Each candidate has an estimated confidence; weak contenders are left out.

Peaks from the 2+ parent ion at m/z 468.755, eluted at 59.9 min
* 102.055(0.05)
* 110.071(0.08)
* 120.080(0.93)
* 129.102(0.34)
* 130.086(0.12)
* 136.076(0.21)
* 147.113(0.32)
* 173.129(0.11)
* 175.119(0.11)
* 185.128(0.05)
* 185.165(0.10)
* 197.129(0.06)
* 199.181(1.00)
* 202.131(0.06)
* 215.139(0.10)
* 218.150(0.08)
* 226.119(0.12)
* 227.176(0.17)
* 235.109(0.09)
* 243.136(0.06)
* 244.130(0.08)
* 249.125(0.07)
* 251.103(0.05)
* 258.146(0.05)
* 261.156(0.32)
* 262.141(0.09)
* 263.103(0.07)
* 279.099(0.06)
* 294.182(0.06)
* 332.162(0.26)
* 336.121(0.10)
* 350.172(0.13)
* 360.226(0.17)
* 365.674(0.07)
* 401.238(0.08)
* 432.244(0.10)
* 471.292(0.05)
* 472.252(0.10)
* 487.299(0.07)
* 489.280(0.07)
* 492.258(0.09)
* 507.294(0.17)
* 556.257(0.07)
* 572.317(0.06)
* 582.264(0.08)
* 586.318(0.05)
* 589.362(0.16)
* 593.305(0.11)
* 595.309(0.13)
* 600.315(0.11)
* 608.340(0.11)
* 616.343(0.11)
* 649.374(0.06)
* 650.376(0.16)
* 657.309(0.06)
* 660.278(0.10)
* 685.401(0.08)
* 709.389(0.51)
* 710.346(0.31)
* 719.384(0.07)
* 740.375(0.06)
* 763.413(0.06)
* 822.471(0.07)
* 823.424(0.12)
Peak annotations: 129.102 y1-H2O | 130.086 y1-NH3 | 136.076 imm Y | 147.113 y1 | 199.181 a2 | 227.176 b2 | 244.130 y2-H2O | 262.141 y2 | 336.121 int DYG | 432.244 y4 | 595.309 y5 | 710.346 y6 | 823.424 y7
Hits:
#1 LIDYGLDK: confident
Modified residues: none
Chemical formula: C43H69N9O14
Monoisotopic mass: 935.4964 Da
Share of listed intensity explained: 34%
Backbone bonds with an ion: 6 of 7

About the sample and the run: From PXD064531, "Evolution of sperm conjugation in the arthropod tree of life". Conditions of this sample: organism: Lepyronia quadrangularis; material: spermatostyles (pooled from several males); extract: SDS-PAGE gel slice, in-gel tryptic digest; fraction: gel slice 3. Digested with trypsin. The instrument in this experiment was Orbitrap Fusion Lumos.